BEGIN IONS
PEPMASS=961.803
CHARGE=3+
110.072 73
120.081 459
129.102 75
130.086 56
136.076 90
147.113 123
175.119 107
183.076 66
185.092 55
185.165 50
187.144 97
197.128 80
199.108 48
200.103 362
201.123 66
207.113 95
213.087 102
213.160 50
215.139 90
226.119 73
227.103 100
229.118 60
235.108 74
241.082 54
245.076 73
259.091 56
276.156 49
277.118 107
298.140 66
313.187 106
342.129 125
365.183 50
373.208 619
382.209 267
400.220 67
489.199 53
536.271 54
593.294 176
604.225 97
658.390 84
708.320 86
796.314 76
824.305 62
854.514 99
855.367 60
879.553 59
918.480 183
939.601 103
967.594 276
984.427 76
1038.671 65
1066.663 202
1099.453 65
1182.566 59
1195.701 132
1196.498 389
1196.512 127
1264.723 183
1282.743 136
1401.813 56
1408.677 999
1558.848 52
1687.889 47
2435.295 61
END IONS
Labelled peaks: Imm-F = 120.08, y1-H2O = 129.10, y1-NH3 = 130.09, Imm-Y = 136.08, y1 = 147.11, int PD-CO = 185.09, int VI-CO = 185.17, a2 = 187.14, b2-H2O = 197.13, int EP-CO = 199.11, int SL = 201.12, int SF-CO = 207.11, int PD = 213.09, int VI = 213.16, b2 = 215.14, int EP = 227.10, int VE = 229.12, int SF = 235.11, int EE-H2O = 241.08, int DE = 245.08, int EE = 259.09, y2 = 276.16, int FE = 277.12, int EPD = 342.13, y3 = 373.21, int PDEF = 489.20, y4 = 536.27, y5 = 593.29, int PDEFD = 604.23, b6 = 658.39, y6 = 708.32, b8 = 854.51, a9 = 939.60, b9 = 967.59, y8 = 984.43, a10 = 1038.67, b10 = 1066.66, y9 = 1099.45, y20-H2O++ = 1182.57, b11 = 1195.70, y10 = 1196.51, b12-H2O = 1264.72, b12 = 1282.74, b14 = 1558.85, b15 = 1687.89
Best hit: LTSSLRPVIVESFEEPDEFDGYPEK
Chance of being right: 0.99
Close rivals: none found
Mods: none | Calculated mass: 2882.3862 Da | Cleavages seen: 17 of 24 | Termini: one end was not made by the enzyme

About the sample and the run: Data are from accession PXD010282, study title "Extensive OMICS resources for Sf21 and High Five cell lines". Species in the dataset: Spodoptera frugiperda and Trichoplusia ni. Sample conditions: strain: Sf21; material: cells; extract: tryptic peptides, high pH reversed-phase prefractionated; method: MaxQuant Andromeda peak list, HCD FTMS. The enzyme used for digestion was trypsin. Peaks come from MaxQuant's processed lists, in which most multiply charged fragments are given as 1+.